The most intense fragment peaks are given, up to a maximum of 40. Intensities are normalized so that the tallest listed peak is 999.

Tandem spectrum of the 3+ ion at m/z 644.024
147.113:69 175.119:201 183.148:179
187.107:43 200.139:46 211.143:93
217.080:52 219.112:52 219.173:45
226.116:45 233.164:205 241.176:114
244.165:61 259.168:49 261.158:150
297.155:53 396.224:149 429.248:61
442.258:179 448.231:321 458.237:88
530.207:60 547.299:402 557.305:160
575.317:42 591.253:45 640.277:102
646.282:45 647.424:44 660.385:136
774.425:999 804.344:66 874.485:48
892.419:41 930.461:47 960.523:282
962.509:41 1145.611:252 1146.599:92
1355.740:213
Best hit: LFQSVPIGQSVNLVLC(cam)R [99%]
PTMs: carbamidomethylation on C16; Molecular formula: C86H144N24O24S; Calculated mass: 1929.0506 Da; Matched intensity: 73%; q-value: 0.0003; Species: Homo sapiens; Observed mass: 1929.050 Da
Assignments:
175.119 y1
183.148 int(PI-CO)
187.107 int(SV)
211.143 int(PI)
233.164 a2
261.158 b2
396.224 int(PIGQ)
448.231 y3
458.237 b4-H2O
547.299 y4
557.305 b5-H2O
575.317 b5
660.385 y5
774.425 y6
960.523 y8
1145.611 y10
1355.740 y12

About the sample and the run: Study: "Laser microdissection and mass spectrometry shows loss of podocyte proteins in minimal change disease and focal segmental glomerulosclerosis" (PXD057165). Sample source (organism): Homo sapiens. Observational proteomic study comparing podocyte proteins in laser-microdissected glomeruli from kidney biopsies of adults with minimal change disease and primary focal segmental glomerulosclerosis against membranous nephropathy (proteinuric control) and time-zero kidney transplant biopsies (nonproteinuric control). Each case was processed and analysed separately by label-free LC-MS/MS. Conditions of this sample: material: kidney glomeruli (laser-microdissected, FFPE biopsy); clinical group: control (time zero kidney transplant). The peptides come from proteins digested with trypsin. Acquisition was done on Q Exactive.